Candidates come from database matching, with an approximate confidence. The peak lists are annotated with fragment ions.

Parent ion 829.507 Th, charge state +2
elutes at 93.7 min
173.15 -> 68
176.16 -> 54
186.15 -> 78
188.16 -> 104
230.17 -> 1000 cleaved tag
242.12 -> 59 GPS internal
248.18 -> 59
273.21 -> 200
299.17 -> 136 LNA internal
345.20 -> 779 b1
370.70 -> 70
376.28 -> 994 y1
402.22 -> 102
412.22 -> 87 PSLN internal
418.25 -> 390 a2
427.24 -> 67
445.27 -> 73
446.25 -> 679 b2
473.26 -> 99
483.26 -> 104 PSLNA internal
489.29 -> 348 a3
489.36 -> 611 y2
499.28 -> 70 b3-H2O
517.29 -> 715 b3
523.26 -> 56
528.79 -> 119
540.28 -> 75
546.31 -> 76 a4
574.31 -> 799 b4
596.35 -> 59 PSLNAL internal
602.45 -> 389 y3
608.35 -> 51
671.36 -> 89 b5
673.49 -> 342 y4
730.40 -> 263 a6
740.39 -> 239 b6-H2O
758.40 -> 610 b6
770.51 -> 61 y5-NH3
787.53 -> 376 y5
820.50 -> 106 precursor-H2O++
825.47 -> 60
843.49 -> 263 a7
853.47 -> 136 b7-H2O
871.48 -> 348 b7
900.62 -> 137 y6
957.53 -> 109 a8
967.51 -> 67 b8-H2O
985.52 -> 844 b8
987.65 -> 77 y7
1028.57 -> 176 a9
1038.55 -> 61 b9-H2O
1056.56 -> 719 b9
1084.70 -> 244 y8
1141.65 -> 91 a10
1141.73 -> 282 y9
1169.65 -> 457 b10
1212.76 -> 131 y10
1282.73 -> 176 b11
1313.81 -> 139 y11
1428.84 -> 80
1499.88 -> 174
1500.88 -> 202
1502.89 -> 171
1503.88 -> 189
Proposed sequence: [TMT6plex]-DTAGPSLNALIK[TMT6plex]
Confidence in the match: 0.99
Share of listed intensity explained: 87%; Bond coverage: 11 of 11; Species: Desulfitobacterium hafniense; Precursor neutral mass: 1656.999 Da

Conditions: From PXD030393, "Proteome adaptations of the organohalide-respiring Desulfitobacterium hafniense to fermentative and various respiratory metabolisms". The sample originates from Desulfitobacterium hafniense DCB-2. The sample: strain: DCB-2; material: cells; extract: OFF-Gel peptide fraction; fraction: 07. The proteins underwent trypsin digestion. The fragmentation method was HCD, and the measurements were made on Orbitrap Fusion Lumos.